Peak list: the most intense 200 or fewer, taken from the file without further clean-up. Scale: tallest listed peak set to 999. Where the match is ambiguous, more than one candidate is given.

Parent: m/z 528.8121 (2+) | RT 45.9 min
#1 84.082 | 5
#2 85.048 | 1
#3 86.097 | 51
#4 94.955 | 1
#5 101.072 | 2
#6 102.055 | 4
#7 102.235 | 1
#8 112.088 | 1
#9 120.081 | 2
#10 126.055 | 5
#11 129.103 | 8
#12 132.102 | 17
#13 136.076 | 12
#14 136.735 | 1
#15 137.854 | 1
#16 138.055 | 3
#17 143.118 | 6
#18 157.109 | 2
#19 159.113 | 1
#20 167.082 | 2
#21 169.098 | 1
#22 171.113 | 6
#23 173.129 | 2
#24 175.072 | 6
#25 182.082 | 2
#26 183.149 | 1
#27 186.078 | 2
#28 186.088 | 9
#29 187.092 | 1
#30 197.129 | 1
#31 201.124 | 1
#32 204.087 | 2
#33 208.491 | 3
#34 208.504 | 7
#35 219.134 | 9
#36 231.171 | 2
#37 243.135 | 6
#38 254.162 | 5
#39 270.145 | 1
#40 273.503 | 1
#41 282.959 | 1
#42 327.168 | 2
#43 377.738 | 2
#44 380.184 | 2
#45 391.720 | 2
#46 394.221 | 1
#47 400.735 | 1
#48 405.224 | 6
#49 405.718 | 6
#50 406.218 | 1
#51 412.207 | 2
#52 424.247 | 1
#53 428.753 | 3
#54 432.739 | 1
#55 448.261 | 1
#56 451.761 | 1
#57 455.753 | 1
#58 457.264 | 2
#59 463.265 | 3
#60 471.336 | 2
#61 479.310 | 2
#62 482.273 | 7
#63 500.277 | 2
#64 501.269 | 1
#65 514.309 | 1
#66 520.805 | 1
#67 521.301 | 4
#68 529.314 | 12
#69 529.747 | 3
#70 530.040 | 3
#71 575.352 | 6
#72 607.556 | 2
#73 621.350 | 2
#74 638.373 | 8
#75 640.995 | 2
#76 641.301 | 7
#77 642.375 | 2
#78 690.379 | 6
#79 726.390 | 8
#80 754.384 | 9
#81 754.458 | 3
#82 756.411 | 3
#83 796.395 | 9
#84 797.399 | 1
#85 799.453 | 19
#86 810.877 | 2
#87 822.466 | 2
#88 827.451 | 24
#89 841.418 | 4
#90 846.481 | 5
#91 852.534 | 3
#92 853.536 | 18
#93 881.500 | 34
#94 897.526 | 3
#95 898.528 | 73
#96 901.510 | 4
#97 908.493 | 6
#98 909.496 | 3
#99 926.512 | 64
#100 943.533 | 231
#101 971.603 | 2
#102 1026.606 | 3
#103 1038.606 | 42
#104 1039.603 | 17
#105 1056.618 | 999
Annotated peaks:
mz,ion
132.102,y1 +L
219.134,y2 +S
575.352,y5 +RIS
690.379,y6 +D
846.481,y7 +R
943.533,y8 +P
482.273,b4
638.373,b5 +R
463.265,b8²⁺ +ISS
201.124,y2-H2O
926.512,y8-NH3
621.350,b5-NH3
908.493,b8-NH3
183.149,a2
1056.618,prec
86.097,L/I immonium
112.088,R-NH3 immonium
909.496,b8-NH3 iso1
Plausible peptides:
1) IPRDRISSL, probability 90%
Mods: none; Molecular formula: C45H81N15O14; Error: +0.9 ppm; Bonds covered: 7 of 8
Probable second peptide in the scan: RPPKYNAVL/2 at m/z 529.31, with y2 231.171, b2 254.162, b4 479.310, b5 642.375, b6 756.411, b7 827.451, y8 901.510

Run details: Origin (species): Homo sapiens. Recorded for this sample: material: ovarian tumor tissue; clinical group: high-grade serous ovarian carcinoma; extract: MHC class I immunoprecipitated peptides (W6/32). Take into account that no protease digestion was applied to these peptides. Acquisition instrument: Q Exactive HF.